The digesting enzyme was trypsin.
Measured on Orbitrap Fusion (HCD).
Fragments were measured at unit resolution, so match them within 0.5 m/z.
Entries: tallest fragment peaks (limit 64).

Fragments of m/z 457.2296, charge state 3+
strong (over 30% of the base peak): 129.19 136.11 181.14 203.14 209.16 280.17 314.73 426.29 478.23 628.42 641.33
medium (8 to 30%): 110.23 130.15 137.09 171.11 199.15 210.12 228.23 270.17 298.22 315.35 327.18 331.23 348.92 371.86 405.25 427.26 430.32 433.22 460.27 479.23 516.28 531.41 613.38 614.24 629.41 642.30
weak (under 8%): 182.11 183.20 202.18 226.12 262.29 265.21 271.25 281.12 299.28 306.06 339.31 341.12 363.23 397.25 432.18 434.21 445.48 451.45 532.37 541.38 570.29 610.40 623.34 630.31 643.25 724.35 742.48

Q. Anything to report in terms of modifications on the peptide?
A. No, none to report.

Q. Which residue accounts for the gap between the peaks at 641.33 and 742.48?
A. The two peaks differ by 101.15; this matches threonine (T), residue mass 101.05.

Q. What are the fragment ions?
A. 136.11 [imm(Y)] | 181.14 [a2] | 203.14 [y2] | 209.16 [b2] | 314.73 [y6^2] | 331.23 [y3] | 363.23 [b4] | 371.86 [b7^2] | 430.32 [y4] | 460.27 [b5-H2O] | 478.23 [b5] | 479.23 [b5 M+1] | 531.41 [y5] | 532.37 [y5 M+1] | 610.40 [y6-H2O] | 623.34 [b6-H2O] | 628.42 [y6] | 629.41 [y6 M+1] | 641.33 [b6] | 642.30 [b6 M+1] | 724.35 [b7-H2O] | 742.48 [b7]

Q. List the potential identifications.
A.
#1 HAPGDYTPTVKPS | very strong, 99%

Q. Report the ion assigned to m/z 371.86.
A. For m/z 371.86, the assignment is b7^2: the first 7 residues (HAPGDYT), charge 2+.

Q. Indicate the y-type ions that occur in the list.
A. y2, y3, y4, y5 and y6.